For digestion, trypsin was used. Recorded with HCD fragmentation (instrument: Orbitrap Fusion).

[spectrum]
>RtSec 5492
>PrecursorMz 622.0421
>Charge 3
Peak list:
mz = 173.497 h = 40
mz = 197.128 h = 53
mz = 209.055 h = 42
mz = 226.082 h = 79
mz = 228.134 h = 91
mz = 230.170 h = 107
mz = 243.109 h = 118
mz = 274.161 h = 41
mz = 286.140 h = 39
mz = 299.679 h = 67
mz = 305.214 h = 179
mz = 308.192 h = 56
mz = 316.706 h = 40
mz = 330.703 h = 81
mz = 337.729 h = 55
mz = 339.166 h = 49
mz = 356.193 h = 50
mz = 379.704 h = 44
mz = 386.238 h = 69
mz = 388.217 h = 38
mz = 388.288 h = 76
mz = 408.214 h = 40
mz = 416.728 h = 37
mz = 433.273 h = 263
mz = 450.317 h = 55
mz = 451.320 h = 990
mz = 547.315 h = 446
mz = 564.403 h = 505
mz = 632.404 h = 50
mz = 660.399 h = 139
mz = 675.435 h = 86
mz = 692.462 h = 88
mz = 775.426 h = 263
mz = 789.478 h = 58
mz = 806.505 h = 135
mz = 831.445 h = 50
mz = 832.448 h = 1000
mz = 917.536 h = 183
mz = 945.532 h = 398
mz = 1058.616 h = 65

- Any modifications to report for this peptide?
  Yes. The peptide carries the following: a TMTpro tag on the N-terminus and a TMTpro tag on K11.

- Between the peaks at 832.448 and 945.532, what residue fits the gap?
  The residue mass of leucine or isoleucine (L/I) is 113.084, which matches the gap of 113.084.

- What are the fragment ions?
  451.320 (y1), 564.403 (y2), 692.462 (y3), 806.505 (y4), 433.273 (b1), 547.315 (b2), 660.399 (b3), 775.426 (b4), 832.448 (b5), 945.532 (b6), 1058.616 (b7), 675.435 (y3-17), 789.478 (y4-17), 632.404 (a3), 917.536 (a6), 228.134 (int(NL)), 243.109 (int(NQ)), 286.140 (int(LDG)), 356.193 (int(LNQ)), 305.214 (intact tag)

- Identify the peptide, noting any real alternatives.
  1. (+304.21)-QNLDGLLNQLK(+304.21), very high, 99%